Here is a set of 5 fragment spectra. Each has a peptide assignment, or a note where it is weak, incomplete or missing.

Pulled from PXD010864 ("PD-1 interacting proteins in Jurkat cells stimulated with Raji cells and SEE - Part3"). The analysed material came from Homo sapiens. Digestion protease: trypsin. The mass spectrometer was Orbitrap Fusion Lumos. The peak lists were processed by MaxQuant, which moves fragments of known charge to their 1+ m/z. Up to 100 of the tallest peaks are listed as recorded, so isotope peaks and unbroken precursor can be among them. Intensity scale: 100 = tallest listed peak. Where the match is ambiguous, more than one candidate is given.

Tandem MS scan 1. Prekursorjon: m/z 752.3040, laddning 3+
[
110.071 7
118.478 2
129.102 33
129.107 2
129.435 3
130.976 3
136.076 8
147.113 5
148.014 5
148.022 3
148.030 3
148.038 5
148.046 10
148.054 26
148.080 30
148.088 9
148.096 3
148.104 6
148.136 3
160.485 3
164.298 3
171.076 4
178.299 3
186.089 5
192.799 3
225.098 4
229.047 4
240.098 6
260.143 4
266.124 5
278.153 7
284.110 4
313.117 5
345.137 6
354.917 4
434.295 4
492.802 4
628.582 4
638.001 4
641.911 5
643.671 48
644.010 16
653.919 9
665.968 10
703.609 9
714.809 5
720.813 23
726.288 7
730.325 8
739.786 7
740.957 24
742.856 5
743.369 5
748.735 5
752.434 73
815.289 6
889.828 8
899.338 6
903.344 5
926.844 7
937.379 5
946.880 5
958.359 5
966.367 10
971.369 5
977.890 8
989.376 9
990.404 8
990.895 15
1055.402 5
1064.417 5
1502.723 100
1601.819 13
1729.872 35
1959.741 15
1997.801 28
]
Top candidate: EQSIFGDHRDEEEETHMK with a calcium ion in place of two protons (+37.947 Da); the site is not settled
Conf.: 0.40
Explained peaks: 110.071 [immonium H]; 129.102 [y1-H2O]; 147.113 [y1]; 240.098 [b2-H2O]; 260.143 [y2-H2O]; 278.153 [y2]; 345.137 [b3]; 720.813 [y11(2+)]; 815.289 [b7]; 899.338 [y14(2+)]; 946.880 [y15-H2O(2+)]; 989.376 [b16(2+)]; 990.404 [y16-H2O(2+)]; 990.895 [y16-NH3(2+)]; 1959.741 [b16-H2O]; 1997.801 [y16]

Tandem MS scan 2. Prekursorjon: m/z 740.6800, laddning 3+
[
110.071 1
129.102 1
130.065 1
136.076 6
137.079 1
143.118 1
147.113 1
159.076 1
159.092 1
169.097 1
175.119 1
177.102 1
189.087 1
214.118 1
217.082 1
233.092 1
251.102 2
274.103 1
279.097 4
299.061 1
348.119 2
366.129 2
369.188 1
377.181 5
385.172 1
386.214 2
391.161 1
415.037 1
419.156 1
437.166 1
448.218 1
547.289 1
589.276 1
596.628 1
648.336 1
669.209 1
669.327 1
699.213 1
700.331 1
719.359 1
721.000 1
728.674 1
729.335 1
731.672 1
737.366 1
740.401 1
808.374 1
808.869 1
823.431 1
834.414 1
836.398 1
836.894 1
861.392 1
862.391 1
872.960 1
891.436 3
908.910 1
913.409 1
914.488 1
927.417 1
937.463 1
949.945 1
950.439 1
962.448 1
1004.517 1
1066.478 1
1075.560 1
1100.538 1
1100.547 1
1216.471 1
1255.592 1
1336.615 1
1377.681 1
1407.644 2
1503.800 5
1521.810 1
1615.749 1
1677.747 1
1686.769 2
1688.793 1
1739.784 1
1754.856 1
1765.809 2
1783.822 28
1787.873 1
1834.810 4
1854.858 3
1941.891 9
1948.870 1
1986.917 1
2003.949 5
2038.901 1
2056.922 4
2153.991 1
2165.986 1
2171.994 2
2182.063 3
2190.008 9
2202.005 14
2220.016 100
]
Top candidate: SESEVEEAAAIIAQRPDNPR with a potassium ion in place of a proton (+37.956 Da); the site is not settled
Conf.: 0.30
Explained peaks: 175.119 [y1]; 189.087 [a2]; 217.082 [b2]; 369.188 [y3-NH3]; 386.214 [y3]; 699.213 [b6]; 737.366 [y6-NH3]; 836.398 [y15-NH3(2+)]; 836.894 [y15-NH3(2+) isotope]; 908.910 [b17-H2O(2+)]; 949.945 [y17-H2O(2+)]; 950.439 [y17-NH3(2+)]; 1503.800 [y14-H2O]; 1521.810 [y14]; 1688.793 [y15]; 1787.873 [y16]; 1834.810 [b17]; 1948.870 [b18]; 1986.917 [y18-NH3]; 2003.949 [y18]; 2220.016 [precursor]

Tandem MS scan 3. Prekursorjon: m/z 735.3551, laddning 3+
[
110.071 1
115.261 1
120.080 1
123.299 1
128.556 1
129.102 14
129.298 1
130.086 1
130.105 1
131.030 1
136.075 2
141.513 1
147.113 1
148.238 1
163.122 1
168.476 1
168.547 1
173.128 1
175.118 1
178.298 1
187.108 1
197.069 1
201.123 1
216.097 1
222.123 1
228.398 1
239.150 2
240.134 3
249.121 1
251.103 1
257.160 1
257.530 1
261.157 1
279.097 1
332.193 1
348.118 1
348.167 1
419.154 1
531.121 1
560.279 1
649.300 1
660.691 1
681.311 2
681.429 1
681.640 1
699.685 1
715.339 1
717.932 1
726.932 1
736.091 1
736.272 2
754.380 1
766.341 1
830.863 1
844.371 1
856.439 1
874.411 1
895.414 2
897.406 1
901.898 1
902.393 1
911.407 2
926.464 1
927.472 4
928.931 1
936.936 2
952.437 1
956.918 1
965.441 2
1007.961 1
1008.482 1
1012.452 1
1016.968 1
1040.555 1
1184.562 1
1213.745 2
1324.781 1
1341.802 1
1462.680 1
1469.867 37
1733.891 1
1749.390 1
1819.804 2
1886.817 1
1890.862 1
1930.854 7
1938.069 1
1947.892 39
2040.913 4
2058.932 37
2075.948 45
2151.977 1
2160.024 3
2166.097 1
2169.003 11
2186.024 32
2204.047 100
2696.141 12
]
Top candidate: KQGGSQSSYVLQTEELVANK with a calcium ion in place of two protons (+37.947 Da) (unlocalised)
Conf.: 0.40
Explained peaks: 120.080 [b2-H2O(2+)]; 129.102 [y1-H2O]; 130.086 [y1-NH3]; 130.105 [y1-H2O isotope]; 136.075 [immonium Y]; 147.113 [y1]; 239.150 [b2-H2O]; 240.134 [b2-NH3]; 257.160 [b2]; 261.157 [y2]; 332.193 [y3]; 766.341 [b14(2+)]; 830.863 [b15(2+)]; 936.936 [b17(2+)]; 965.441 [y18-H2O(2+)]; 1890.862 [y17]; 1930.854 [y18-NH3]; 1947.892 [y18]; 2040.913 [b19-NH3]; 2058.932 [y19-NH3]; 2075.948 [y19]; 2204.047 [precursor]

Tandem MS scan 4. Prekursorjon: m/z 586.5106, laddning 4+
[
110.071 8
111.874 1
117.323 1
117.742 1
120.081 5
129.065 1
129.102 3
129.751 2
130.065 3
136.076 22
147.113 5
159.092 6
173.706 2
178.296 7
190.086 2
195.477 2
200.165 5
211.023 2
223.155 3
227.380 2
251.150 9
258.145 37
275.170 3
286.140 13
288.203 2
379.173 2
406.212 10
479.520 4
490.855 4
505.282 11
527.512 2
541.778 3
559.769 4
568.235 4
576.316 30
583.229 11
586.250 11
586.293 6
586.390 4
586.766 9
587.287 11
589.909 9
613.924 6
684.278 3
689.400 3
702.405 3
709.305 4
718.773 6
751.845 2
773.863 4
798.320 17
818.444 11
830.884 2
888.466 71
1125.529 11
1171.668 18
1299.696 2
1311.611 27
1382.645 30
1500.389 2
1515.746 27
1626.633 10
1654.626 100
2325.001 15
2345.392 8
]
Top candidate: HLC[Carbamidomethyl]GDTNYAWPTAEIAVMGAK plus a calcium ion in place of two protons (+37.947 Da), site not determined
Conf.: 0.90
Explained peaks: 110.071 [immonium H]; 129.065 [internal GA]; 129.102 [y1-H2O]; 136.076 [immonium Y]; 147.113 [y1]; 159.092 [immonium W]; 223.155 [a2]; 251.150 [b2]; 258.145 [y3-NH3]; 275.170 [y3]; 406.212 [y4]; 505.282 [y5]; 576.316 [y6]; 583.229 [b5]; 684.278 [b6]; 689.400 [y7]; 798.320 [b7]; 1125.529 [y11]; 1311.611 [y12]; 1382.645 [y13]; 1626.633 [a14]; 1654.626 [b14]

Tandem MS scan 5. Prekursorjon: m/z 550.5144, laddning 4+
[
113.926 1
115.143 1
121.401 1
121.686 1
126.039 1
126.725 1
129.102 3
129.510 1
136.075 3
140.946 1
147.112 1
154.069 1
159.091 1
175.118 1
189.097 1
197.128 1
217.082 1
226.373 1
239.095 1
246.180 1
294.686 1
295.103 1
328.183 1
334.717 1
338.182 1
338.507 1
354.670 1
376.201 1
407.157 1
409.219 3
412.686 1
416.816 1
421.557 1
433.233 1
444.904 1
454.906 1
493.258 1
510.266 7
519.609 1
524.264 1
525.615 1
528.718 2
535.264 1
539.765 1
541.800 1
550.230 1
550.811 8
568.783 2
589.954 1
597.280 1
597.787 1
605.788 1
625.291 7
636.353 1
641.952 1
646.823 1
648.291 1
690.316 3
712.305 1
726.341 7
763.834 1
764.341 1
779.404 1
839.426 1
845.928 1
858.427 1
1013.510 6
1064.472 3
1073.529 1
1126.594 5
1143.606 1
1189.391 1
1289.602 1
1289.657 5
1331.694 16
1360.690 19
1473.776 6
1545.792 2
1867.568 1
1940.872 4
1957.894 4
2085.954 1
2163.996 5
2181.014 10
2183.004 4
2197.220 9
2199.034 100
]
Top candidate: LQQEFEDKLEVEQQNKR and a calcium ion in place of two protons (+37.947 Da), position not fixed by the fragments
Conf.: 0.40
Explained peaks: 175.118 [y1]; 528.718 [b8(2+)]; 636.353 [y10(2+)]; 690.316 [b11-H2O(2+)]; 763.834 [b12(2+)]; 764.341 [b12(2+) isotope]; 1013.510 [y8-NH3]; 1126.594 [y9-NH3]; 1143.606 [y9]; 1940.872 [y15-NH3]; 1957.894 [y15]; 2085.954 [y16]; 2199.034 [precursor]